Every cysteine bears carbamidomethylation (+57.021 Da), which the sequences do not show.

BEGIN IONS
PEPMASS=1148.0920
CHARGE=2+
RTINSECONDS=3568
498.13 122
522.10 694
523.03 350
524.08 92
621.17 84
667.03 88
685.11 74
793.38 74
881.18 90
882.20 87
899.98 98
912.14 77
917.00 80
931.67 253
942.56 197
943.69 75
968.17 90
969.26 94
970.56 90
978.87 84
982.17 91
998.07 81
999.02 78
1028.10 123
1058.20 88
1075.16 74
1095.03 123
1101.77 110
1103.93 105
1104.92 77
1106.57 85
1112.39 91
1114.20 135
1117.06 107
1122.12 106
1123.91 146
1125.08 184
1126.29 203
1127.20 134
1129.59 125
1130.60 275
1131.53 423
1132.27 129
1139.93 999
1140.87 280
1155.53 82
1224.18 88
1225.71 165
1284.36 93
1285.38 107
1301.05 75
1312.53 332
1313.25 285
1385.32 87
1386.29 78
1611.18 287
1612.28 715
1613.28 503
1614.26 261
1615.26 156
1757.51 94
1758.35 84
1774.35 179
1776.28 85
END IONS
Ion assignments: [(1612.28, "y14"), (1613.28, "y14 iso1"), (1774.35, "b17")]
Suggested sequence: QLVASGKPENFGGEFLVPSYR, fairly confident
Modified residues: none
Formula: C105H159N27O31
Bond coverage: 2 of 20
Observed mass: 2294.169 Da

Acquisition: Proteins were subjected to digestion with trypsin. The data were collected using CID fragmentation. Fragment masses are of low resolution, good to about 0.5 m/z.